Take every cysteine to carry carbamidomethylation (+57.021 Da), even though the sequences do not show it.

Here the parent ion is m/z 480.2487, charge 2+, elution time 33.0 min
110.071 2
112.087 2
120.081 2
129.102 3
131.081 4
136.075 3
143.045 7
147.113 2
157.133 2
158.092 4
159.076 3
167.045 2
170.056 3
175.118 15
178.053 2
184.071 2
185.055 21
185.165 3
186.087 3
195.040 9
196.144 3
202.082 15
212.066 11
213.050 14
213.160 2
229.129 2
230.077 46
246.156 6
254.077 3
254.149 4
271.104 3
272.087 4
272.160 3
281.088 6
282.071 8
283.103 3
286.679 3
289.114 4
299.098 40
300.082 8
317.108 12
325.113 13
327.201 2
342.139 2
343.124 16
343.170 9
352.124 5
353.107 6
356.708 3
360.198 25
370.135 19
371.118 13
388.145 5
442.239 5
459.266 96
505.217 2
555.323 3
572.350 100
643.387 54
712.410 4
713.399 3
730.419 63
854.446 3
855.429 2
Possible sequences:
  DNSAIVNAR: 99%
Chemical formula: C38H66N14O15; Theoretical neutral mass: 958.4832 Da; Bond coverage: 7 of 8; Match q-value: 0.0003; Neutral mass: 958.483 Da; Residues whose order the peaks leave open: D1-N2
Matched peaks:
110.071 2 none
112.087 2 R-17 immonium
120.081 2 none
129.102 3 none
131.081 4 SA-28 internal
136.075 3 none
143.045 7 none
147.113 2 none
157.133 2 none
158.092 4 y1-17
159.076 3 SA internal
167.045 2 none
170.056 3 none
175.118 15 y1
178.053 2 none
184.071 2 none
185.055 21 none
185.165 3 IV-28 internal
186.087 3 NA internal
195.040 9 none
196.144 3 none
202.082 15 a2
212.066 11 b2-18
213.050 14 b2-17
213.160 2 IV internal
229.129 2 y2-17
230.077 46 b2
246.156 6 y2
254.077 3 none
254.149 4 SAI-18 internal
271.104 3 none
272.087 4 none
272.160 3 SAI internal
281.088 6 none
282.071 8 none
283.103 3 none
286.679 3 y5^2
289.114 4 a3
299.098 40 b3-18
300.082 8 b3-17
317.108 12 b3
325.113 13 none
327.201 2 IVN internal
342.139 2 none
343.124 16 none
343.170 9 y3-17
352.124 5 none
353.107 6 none
356.708 3 y7-18^2
360.198 25 y3
370.135 19 b4-18
371.118 13 b4-17
388.145 5 b4
442.239 5 y4-17
459.266 96 y4
505.217 2 none
555.323 3 y5-17
572.350 100 y5
643.387 54 y6
712.410 4 y7-18
713.399 3 y7-17
730.419 63 y7
854.446 3 none
855.429 2 none

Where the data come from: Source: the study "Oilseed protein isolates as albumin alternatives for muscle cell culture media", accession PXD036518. Recorded for this sample: organism: Brassica napus; material: rapeseed protein isolate; extract: alkaline extraction, acid precipitation, soluble at pH 7.2, ultrafiltration 3 kDa. Proteolytic enzyme: trypsin. How were the spectra acquired? On Orbitrap Exploris 480, using HCD.